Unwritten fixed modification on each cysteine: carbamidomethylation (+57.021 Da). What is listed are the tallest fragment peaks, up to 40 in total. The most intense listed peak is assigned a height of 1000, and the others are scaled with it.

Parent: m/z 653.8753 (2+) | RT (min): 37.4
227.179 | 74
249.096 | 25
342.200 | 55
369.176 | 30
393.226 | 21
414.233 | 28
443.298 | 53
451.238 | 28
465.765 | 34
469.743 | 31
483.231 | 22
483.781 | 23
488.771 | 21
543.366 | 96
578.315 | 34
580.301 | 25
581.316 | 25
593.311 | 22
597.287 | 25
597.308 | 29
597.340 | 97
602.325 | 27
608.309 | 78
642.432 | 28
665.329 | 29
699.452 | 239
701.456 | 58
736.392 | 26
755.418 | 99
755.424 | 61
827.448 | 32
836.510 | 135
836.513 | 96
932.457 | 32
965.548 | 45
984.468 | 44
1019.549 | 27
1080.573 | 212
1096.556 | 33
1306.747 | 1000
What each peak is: 543.37 y5+ | 642.43 y6+ +V | 699.45 y7+ +G | 836.51 y8+ +H | 965.55 y9+ +E | 1080.57 y10+ +D | 597.34 y11++ +I | 227.18 b2+ +LI | 342.20 b3+ +D | 608.31 b5+ +EH | 665.33 b6+ +G | 1019.55 b10+ | 1306.75 precursor+
Peptide: LIDEHGVAALLR (firm)
Modifications: none
Elemental formula: C58H99N17O17
Calculated monoisotopic mass: 1305.7405 Da
Precursor mass error: -3.4 ppm
Share of listed intensity explained: 68%
Backbone bonds with an ion: 8 of 11
Protein: Arginase (arcB, P0A2Y1)
Residues: 197-208
Observed mass: 1305.736 Da
Order taken from the database: A8-L10, L11-R12

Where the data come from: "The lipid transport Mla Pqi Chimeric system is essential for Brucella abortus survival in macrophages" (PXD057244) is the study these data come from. Sample: Brucella abortus. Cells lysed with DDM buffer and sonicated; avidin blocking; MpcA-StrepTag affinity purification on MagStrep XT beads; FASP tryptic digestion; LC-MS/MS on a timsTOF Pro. Experimental condition: material: cell lysate; extract: Strep-tag affinity pull-down of MpcA (MagStrep XT beads). Cleaved with trypsin. Measured on timsTOF Pro.